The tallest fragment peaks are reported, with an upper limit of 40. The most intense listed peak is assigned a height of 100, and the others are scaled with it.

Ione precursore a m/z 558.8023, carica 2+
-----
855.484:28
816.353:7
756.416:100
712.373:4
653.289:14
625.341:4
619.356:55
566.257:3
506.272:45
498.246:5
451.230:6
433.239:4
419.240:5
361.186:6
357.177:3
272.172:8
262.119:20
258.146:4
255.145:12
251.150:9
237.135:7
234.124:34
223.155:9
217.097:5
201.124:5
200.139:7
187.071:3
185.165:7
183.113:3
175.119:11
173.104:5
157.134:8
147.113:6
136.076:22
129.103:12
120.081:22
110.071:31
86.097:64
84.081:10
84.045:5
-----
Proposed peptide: NFVHISFPR
P(correct): 0.99
Precursor mass error: +2.2 ppm
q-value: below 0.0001
Residues whose order the peaks leave open: N1-F2
Peak annotations:
| m/z | ion |
|---|---|
| 756.416 | y6 |
| 86.097 | immonium L/I |
| 619.356 | y5 |
| 506.272 | y4 |
| 234.124 | a2 |
| 110.071 | immonium H |
| 855.484 | y7 |
| 120.081 | immonium F |
| 262.119 | b2 |
| 255.145 | y2-NH3 |
| 175.119 | y1 |
| 251.150 | internal HI |
| 223.155 | internal HI-CO |
| 272.172 | y2 |
| 237.135 | internal VH |
| 361.186 | b3 |
| 498.246 | b4 |
| 419.240 | y3 |
| 201.124 | internal IS |
| 183.113 | internal IS-H2O |

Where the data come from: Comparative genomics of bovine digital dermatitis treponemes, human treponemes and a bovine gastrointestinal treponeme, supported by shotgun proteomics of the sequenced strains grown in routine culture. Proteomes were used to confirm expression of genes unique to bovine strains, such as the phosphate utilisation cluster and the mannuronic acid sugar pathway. Proteins were cut into peptides with trypsin. The instrument used was Q Exactive.